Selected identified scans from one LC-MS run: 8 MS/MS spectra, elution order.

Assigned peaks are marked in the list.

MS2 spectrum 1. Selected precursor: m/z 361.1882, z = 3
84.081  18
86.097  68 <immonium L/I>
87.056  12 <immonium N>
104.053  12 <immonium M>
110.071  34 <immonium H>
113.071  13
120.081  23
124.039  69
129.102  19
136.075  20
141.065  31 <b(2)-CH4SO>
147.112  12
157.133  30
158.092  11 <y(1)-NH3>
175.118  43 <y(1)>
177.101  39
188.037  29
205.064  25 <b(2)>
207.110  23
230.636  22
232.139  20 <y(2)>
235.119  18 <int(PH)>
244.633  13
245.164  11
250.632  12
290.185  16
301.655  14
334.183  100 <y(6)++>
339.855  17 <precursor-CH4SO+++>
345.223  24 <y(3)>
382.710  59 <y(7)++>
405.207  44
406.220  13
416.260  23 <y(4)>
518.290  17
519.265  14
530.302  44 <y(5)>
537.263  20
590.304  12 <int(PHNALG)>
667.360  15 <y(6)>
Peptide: GM[Oxidation]LPHNALGR
Certainty: very strong
PTMs: oxidation on M2
Molecular formula: C45H76N16O13S
Measured neutral mass: 1080.543 Da

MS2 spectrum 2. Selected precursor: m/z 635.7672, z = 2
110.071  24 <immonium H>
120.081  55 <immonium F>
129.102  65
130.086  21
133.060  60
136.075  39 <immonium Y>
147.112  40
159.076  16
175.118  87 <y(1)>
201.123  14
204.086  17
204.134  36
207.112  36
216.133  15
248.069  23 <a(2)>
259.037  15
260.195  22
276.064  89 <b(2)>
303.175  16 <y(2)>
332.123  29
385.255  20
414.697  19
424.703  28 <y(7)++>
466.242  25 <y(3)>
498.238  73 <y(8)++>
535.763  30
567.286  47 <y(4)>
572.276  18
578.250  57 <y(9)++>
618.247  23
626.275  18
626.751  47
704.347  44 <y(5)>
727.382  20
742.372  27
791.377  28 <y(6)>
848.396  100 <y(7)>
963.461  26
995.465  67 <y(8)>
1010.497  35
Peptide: DC[Carbamidomethyl]FGSHTYQR
Certainty: very strong
PTMs: carbamidomethylation on C2
Molecular formula: C53H75N17O18S
Measured neutral mass: 1269.520 Da

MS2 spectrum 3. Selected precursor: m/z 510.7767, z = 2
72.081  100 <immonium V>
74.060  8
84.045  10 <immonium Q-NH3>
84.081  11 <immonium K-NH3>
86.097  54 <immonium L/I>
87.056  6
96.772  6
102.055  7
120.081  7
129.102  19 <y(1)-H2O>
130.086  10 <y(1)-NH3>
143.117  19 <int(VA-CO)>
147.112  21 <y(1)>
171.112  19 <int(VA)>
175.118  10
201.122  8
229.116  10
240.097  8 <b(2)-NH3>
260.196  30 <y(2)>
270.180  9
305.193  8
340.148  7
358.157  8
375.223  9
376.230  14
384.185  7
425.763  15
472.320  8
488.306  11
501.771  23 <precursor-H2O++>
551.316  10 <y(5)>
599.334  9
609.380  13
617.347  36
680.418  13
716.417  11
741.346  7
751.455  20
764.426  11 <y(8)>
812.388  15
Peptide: QQGGVAGYLK
Certainty: strong
PTMs: none
Molecular formula: C45H73N13O14
Measured neutral mass: 1019.539 Da

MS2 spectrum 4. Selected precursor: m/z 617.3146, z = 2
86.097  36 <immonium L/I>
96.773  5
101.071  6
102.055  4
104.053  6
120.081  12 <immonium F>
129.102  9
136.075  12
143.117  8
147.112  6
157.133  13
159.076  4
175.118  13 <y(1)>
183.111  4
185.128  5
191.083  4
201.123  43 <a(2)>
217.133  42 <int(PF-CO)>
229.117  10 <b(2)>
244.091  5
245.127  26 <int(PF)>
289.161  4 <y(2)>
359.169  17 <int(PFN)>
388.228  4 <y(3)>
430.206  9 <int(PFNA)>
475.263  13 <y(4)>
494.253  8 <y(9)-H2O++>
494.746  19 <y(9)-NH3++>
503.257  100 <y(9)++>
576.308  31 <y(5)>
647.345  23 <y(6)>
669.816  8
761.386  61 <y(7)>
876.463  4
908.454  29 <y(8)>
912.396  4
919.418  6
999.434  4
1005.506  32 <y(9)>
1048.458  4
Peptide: DLPFNATSVNR
Certainty: very strong
PTMs: none
Molecular formula: C53H84N16O18
Measured neutral mass: 1232.615 Da

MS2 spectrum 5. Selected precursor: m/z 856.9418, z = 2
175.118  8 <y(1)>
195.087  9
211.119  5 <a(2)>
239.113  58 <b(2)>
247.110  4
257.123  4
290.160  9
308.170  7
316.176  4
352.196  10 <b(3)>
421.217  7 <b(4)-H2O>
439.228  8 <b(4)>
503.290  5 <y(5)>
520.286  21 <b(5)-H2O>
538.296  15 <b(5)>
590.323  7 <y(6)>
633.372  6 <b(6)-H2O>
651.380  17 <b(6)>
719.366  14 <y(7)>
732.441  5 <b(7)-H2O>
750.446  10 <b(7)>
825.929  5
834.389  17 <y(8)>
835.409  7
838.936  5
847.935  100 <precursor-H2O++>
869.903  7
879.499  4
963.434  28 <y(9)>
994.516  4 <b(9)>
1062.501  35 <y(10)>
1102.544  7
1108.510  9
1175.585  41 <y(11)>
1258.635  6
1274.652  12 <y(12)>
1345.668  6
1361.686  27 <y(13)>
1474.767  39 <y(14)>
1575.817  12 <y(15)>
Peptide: HTLSVLVEDESGALSR
Certainty: very strong
PTMs: none
Molecular formula: C72H121N21O27
Measured neutral mass: 1711.869 Da

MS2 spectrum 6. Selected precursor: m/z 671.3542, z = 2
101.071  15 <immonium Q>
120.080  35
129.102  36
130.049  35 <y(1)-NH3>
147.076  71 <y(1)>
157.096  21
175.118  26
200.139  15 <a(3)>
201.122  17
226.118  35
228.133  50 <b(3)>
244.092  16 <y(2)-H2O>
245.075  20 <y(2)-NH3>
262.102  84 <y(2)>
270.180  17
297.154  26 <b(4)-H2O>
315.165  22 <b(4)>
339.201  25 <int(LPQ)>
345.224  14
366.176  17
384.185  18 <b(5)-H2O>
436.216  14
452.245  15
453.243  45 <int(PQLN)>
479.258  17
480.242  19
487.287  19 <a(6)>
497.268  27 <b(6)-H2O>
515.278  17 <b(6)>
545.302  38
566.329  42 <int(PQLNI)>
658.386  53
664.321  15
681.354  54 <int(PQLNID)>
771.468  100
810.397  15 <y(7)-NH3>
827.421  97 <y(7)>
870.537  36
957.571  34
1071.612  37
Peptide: GGLSSLPQLNIDQ
Certainty: strong
PTMs: none
Molecular formula: C57H96N16O21
Measured neutral mass: 1340.694 Da

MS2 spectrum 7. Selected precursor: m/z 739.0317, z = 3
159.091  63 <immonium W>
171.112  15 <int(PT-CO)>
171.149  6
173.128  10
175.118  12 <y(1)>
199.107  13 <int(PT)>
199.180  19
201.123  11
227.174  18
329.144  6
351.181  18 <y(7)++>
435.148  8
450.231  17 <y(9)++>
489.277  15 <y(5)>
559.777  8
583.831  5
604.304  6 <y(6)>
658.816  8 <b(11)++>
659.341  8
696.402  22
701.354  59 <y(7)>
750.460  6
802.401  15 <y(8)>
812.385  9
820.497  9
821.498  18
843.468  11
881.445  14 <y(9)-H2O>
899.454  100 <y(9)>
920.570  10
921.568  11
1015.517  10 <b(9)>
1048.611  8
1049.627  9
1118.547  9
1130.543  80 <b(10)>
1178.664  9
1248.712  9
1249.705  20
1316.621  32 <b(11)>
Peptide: REQLQVFGGDWPTPDGTGVR
Certainty: strong
PTMs: none
Molecular formula: C97H147N29O31
Measured neutral mass: 2214.073 Da

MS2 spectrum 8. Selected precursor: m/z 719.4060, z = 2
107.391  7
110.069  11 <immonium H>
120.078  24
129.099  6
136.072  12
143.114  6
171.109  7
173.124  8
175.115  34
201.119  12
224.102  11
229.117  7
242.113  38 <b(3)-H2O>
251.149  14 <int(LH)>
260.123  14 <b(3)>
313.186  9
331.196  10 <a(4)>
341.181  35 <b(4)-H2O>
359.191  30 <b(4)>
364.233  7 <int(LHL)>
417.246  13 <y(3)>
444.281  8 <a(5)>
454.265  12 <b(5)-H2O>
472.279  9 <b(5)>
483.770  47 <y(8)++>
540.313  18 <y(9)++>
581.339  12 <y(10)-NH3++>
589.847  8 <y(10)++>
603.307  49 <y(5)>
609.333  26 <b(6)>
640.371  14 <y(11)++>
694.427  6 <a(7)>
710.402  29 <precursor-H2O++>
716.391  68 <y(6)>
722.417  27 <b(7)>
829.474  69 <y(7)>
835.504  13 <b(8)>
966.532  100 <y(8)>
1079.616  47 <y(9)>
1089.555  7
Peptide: GTTVLHLLGELER
Certainty: very strong
PTMs: none
Molecular formula: C63H108N18O20
Measured neutral mass: 1436.797 Da

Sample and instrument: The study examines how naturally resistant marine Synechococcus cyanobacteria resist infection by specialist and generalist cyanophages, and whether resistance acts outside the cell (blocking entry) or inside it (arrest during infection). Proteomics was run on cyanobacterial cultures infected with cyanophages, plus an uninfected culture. The sample: organism: Synechococcus; treatment: cyanophage infection. Enzyme used for proteolysis: trypsin. These are HCD spectra acquired on Q Exactive.